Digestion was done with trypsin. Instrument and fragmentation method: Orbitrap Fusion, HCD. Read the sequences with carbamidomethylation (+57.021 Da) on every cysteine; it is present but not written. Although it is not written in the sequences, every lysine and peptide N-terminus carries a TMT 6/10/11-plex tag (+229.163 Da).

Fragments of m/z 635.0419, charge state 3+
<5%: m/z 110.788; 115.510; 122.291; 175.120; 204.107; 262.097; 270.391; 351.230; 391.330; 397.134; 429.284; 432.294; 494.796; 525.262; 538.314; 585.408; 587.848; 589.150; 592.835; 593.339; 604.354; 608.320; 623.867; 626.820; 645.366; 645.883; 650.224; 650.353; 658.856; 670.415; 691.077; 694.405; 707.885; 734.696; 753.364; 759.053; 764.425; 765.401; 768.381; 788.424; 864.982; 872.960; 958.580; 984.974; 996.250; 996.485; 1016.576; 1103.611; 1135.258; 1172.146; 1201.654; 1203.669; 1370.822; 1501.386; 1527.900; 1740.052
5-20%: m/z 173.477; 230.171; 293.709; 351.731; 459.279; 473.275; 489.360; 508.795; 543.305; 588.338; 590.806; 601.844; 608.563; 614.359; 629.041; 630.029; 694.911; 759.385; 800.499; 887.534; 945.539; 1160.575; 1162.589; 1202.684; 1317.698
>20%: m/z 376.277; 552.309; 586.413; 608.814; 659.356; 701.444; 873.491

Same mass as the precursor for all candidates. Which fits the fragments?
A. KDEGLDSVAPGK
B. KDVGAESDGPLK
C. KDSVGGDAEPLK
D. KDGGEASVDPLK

Option D.

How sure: very high
Matched peaks: whole tag (230.171); y(3)++ (293.709); y(4)++ (351.230); b(2)++ (351.731); y(1) (376.277); b(5)++ (473.275); y(2) (489.360); b(6)++ (508.795); b(7)-H2O++ (543.305); b(7)++ (552.309); y(3) (586.413); b(8)-H2O++ (592.835); b(8)-NH3++ (593.339); b(8)++ (601.844); precursor-H2O+++ (629.041); b(9)-H2O++ (650.353); y(11)++ (658.856); b(9)++ (659.356); y(4) (701.444); b(10)++ (707.885); b(11)++ (764.425); y(5) (800.499); y(6) (887.534); b(5) (945.539); y(7) (958.580); b(6) (1016.576); b(7) (1103.611); y(10) (1201.654); b(8) (1202.684); b(9) (1317.698)